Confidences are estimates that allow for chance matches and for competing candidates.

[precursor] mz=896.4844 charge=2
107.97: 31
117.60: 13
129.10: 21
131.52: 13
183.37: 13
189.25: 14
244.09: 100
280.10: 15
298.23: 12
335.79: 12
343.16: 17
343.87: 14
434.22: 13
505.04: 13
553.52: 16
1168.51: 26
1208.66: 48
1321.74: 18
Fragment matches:
b2 244.09
y11 1208.66
y12 1321.74
b3 343.16
Peptide call: DQVQISTGSALFIEKR (probable)
Theoretical neutral mass: 1790.9527 Da; Mass error: +0.9 ppm; Intensity explained: 45%; Taxon: Mus musculus

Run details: The sample comes from Mus musculus. Conditions of this sample: material: cerebrospinal fluid; time: adult. Protease used: trypsin. The peptide ions were fragmented by HCD; the mass spectrometer was Q Exactive.